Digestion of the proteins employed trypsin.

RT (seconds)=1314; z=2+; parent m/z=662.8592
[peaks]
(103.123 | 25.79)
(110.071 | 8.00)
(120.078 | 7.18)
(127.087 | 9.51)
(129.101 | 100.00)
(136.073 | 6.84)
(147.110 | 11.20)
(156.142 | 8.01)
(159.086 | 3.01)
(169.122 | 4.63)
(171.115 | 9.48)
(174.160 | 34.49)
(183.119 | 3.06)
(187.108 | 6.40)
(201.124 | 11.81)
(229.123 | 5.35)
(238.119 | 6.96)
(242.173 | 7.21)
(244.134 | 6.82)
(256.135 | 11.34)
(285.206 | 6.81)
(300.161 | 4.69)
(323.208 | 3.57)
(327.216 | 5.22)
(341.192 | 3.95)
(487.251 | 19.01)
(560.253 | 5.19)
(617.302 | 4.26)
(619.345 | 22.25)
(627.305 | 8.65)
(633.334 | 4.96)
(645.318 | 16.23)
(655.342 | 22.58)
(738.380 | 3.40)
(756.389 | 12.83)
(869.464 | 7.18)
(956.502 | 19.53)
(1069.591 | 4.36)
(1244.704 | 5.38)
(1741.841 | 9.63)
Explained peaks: 487.251 = y(4), 655.342 = y(6), 756.389 = y(7), 956.502 = y(9), 1069.591 = y(10), 129.101 = y(1)-H2O, 738.380 = y(7)-H2O, 238.119 = b(3)-H2O, 127.087 = a(2)
Proposed sequence: GPTISLTPAPNEK - confident, 99%
Molecular formula: C58H97N15O20
Precursor mass error: +0.3 ppm
Explained intensity: 42%
Bond coverage: 5 of 12
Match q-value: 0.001
Measured neutral mass: 1323.704 Da
Stretches of unproven order: G1-T3, S5-L6, P8-A9, P10-K13